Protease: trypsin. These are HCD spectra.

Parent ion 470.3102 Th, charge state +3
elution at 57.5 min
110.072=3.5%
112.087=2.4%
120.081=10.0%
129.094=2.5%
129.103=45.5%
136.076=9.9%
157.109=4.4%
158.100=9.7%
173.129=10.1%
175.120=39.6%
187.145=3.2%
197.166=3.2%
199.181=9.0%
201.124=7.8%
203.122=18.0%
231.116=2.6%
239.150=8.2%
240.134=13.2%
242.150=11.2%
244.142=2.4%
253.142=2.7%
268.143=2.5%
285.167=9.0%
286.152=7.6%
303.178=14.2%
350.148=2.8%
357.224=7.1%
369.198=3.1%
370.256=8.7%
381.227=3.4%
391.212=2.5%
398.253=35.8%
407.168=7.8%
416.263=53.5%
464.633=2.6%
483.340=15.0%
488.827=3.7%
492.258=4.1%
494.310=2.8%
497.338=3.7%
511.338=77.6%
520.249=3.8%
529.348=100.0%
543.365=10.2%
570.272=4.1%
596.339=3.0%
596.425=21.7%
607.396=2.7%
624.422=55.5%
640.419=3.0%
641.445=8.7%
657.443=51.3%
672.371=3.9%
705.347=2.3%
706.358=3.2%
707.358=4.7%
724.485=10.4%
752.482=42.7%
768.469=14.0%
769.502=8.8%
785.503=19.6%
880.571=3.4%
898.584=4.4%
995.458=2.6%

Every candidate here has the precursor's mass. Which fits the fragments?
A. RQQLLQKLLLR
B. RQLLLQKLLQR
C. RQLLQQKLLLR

B
Matching b and y ions: 2 for A, 14 for B and 5 for C.

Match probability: 0.99
Assignments: [(175.120, "y_1 +R"), (303.178, "y_2 +Q"), (416.263, "y_3 +L"), (529.348, "y_4 +L"), (657.443, "y_5 +K"), (785.503, "y_6 +Q"), (898.584, "y_7 +L"), (285.167, "b_2 +RQ"), (398.253, "b_3 +L"), (511.338, "b_4 +L"), (624.422, "b_5 +L"), (752.482, "b_6 +Q"), (880.571, "b_7 +K"), (497.338, "b_8 2+ +L"), (157.109, "y_1-H2O"), (286.152, "y_2-NH3"), (640.419, "y_5-NH3"), (768.469, "y_6-NH3"), (268.143, "b_2-NH3"), (381.227, "b_3-NH3"), (494.310, "b_4-NH3"), (607.396, "b_5-NH3"), (370.256, "a_3"), (483.340, "a_4"), (596.425, "a_5"), (724.485, "a_6"), (464.633, "precursor-NH3 3+"), (242.150, "int(QL)"), (112.087, "imm(R-NH3)")]